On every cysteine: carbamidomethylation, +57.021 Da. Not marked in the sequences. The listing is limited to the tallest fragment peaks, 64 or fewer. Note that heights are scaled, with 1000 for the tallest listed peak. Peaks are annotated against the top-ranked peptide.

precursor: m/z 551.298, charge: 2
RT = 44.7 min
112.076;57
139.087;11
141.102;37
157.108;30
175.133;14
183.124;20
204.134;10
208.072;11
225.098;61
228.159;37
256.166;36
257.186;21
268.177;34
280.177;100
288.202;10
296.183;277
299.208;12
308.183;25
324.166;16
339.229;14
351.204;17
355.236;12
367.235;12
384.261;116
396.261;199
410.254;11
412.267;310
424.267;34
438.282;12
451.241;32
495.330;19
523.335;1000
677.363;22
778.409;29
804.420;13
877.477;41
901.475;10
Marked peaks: 157.108 = y1-H2O, 451.241 = y9++, 804.420 = y8, 901.475 = y9
Leading candidate: LSPGVDTVGTR
Match confidence: weak
Another precursor seems to contribute: SHVTPYELR/2 at m/z 551.29, with 225.098 = b2, 288.202 = y2, 324.166 = b3, 677.363 = y5, 778.409 = y6, 877.477 = y7

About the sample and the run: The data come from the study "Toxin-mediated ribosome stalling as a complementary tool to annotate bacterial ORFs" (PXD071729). Species: Mycobacterium tuberculosis H37Rv. The digestion used trypsin. Instrument | Orbitrap Eclipse.